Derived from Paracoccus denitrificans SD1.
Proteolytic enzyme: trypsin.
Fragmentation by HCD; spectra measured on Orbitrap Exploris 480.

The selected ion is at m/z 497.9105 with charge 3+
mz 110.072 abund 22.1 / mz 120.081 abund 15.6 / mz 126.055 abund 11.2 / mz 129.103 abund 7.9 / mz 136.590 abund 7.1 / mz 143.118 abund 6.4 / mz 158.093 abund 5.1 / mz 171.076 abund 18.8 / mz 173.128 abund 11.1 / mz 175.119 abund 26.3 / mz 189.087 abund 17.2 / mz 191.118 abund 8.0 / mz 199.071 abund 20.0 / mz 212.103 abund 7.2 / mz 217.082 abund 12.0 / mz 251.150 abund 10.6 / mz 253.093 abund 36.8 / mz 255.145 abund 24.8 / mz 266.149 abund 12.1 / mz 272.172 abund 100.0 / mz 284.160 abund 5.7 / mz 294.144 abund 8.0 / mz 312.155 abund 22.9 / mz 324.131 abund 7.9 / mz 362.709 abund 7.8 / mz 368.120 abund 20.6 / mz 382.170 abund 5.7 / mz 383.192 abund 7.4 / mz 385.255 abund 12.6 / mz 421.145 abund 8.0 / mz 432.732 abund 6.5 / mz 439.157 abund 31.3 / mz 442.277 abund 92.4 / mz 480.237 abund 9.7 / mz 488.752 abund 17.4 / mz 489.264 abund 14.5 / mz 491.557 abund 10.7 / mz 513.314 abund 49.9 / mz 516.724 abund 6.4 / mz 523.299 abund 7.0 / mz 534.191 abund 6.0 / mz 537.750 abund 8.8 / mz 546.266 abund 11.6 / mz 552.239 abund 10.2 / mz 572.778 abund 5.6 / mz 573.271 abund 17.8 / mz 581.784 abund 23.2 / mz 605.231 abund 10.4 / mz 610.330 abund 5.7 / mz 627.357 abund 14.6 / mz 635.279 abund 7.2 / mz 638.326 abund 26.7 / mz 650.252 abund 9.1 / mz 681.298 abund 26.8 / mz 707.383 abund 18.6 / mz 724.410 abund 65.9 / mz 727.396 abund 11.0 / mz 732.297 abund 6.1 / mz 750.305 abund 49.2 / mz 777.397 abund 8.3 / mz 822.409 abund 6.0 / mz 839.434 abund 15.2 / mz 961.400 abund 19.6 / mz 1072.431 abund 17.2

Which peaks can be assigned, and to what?
175.119 y1 +R, 272.172 y2 +P, 136.590 y2++, 385.255 y3 +I, 442.277 y4 +G, 513.314 y5 +A, 627.357 y6 +N, 724.410 y7 +P, 362.709 y7++, 839.434 y8 +D, 488.752 y9++ +H, 546.266 y10++ +D, 581.784 y11++ +A, 638.326 y12++ +L, 217.082 b2 +ES, 158.093 y1-NH3, 255.145 y2-NH3, 610.330 y6-NH3, 707.383 y7-NH3, 822.409 y8-NH3, 480.237 y9-NH3++, 537.750 y10-NH3++, 572.778 y11-H2O++, 573.271 y11-NH3++, 199.071 b2-H2O, 312.155 b3-H2O, 383.192 b4-H2O, 635.279 b6-H2O, 750.305 b7-H2O, 961.400 b9-H2O, 516.724 b10-H2O++, 189.087 a2, 212.103 internal PN, 253.093 internal DH, 324.131 internal ADH, 368.120 internal DHD, 439.157 internal ADHD, 110.072 immonium H

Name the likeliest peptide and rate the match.
ESLADHDPNAGIPR
Estimated confidence: 0.99

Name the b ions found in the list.
b2.